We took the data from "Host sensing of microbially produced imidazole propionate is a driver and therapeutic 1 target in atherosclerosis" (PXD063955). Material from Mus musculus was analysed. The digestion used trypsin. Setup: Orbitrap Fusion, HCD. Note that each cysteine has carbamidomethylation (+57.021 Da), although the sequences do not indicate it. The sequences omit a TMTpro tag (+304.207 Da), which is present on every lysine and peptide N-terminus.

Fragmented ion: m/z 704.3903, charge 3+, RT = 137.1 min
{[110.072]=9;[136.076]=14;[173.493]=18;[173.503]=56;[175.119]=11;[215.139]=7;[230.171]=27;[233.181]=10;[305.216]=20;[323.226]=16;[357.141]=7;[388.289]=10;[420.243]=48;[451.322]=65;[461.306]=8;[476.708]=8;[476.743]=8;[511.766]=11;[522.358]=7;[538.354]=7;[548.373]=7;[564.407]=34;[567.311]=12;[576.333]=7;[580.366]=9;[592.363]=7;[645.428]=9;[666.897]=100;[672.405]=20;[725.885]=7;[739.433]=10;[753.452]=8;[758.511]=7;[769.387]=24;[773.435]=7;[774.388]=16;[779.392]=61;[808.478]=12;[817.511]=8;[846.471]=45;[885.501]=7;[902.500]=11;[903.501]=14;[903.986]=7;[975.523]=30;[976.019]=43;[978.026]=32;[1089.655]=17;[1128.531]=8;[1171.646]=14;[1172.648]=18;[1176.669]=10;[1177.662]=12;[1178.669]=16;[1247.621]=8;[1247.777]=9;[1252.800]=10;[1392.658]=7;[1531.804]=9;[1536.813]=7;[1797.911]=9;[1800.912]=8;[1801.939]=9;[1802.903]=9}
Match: DFPDSRPAIEDLK
Confidence: 99%
Mods: only the fixed ones
Calculated mass: 2110.1556 Da
Matched intensity: 40%
Protein: Anaphase-promoting complex subunit 2 (Anapc2, Q8BZQ7)
Neutral mass: 2110.149 Da
Residues whose order the peaks leave open: P3-D4, S5-R6, P7-I9, E10-D11
Fragment assignments: y1 451.32, y2 564.41, y4 808.48, y7 1089.66, y9++ 666.90, y12++ 846.47, b1 420.24, b2 567.31, b4 779.39, b6++ 511.77, b11++ 774.39, intact tag 305.22